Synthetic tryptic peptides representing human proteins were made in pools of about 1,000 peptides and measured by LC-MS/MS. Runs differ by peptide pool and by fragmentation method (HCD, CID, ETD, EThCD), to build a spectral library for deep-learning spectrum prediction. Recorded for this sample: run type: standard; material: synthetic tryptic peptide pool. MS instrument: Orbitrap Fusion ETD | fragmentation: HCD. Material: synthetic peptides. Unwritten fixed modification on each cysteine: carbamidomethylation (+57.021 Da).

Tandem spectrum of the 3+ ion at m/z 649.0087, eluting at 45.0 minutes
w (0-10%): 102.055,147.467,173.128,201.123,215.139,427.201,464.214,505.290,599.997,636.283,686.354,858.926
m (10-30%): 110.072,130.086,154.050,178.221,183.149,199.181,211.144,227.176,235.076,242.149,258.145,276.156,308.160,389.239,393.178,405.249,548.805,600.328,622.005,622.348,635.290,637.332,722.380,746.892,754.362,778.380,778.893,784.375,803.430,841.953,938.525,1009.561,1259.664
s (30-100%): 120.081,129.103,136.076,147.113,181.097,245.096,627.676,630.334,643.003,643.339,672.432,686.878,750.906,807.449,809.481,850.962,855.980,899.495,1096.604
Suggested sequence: M[Oxidation]PSLGALYSAEHGLLLEK - confident, 99%
Modified residues: oxidation on M1
Monoisotopic mass: 1944.0026 Da
Precursor error: +0.8 ppm
Share of listed intensity explained: 77%
Bonds covered: 14 of 17
Precursor neutral mass: 1944.004 Da
Specificity: one end was not made by the enzyme
Order not shown by the fragments: G5-A6, G13-L15
Peak assignments: 102.055 [immonium E], 110.072 [immonium H], 129.103 [y1-18], 130.086 [y1-17], 136.076 [immonium Y], 147.113 [y1], 173.128 [internal SL-28], 181.097 [b2-64], 199.181 [internal LL-28], 201.123 [internal SL], 227.176 [internal LL], 242.149 [internal LGA], 245.096 [b2], 258.145 [y2-18], 276.156 [y2], 389.239 [y3], 405.249 [y7^2+], 427.201 [b4-18], 505.290 [y9^2+], 548.805 [y10^2+], 599.997 [y17^3+], 600.328 [y17^3+ 13C], 622.348 [b7-64], 627.676 [prec-64^3+], 630.334 [y11^2+], 643.003 [prec-18^3+], 643.339 [prec-17^3+], 672.432 [y6], 686.354 [b7], 686.878 [y12^2+], 750.906 [y14^2+], 778.893 [b15^2+], 807.449 [y15^2+], 809.481 [y7], 841.953 [y16-18^2+], 850.962 [y16^2+], 899.495 [y17^2+], 938.525 [y8], 1009.561 [y9], 1096.604 [y10], 1259.664 [y11]